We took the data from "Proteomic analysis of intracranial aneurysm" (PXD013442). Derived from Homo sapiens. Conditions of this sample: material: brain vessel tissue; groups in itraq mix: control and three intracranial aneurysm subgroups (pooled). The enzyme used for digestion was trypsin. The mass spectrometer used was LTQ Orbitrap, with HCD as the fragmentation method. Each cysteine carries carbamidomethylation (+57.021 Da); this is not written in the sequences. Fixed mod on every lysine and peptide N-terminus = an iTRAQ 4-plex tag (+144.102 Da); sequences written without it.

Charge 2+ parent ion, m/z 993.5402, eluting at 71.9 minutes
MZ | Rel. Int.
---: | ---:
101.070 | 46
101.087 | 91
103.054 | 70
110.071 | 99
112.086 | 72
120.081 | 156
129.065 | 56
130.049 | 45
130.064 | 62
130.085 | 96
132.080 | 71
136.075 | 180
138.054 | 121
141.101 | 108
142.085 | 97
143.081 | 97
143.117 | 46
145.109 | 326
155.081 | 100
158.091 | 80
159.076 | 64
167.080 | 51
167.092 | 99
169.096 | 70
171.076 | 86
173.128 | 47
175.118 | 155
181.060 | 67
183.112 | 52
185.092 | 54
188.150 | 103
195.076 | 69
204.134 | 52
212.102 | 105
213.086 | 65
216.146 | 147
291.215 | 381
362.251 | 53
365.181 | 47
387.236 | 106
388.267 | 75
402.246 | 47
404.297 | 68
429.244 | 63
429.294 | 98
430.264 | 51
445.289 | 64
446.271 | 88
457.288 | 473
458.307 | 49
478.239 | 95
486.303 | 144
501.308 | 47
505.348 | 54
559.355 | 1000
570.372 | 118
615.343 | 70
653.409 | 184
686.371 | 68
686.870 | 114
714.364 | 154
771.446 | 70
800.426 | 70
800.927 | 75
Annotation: 175.118: y1 +R | 446.271: y4 +ATV | 559.355: y5 +L | 686.371: y12 2+ | 800.426: y14 2+ +VE | 387.236: b2 +LE | 486.303: b3 +V | 615.343: b4 +E | 771.446: b5 +R | 714.364: b11 2+ | 158.091: y1-NH3 | 429.244: y4-NH3 | 458.307: a3 | 101.070: Imm-Q | 112.086: Imm-R-NH3 | 145.109: intact tag | 686.870: y12 2+ isotope | 800.927: y14 2+ isotope
Proposed sequence: LEVERDNLAQDLATVR - very likely, 90%
PTMs: only the fixed ones; Monoisotopic mass: 1985.0664 Da; Precursor mass error: -0.3 ppm; Share of listed intensity explained: 38%; Bonds covered: 7 of 15; Species: Homo sapiens; Observed mass: 1985.066 Da; Order not shown by the fragments: L1-E2, D6-D11, A13-V15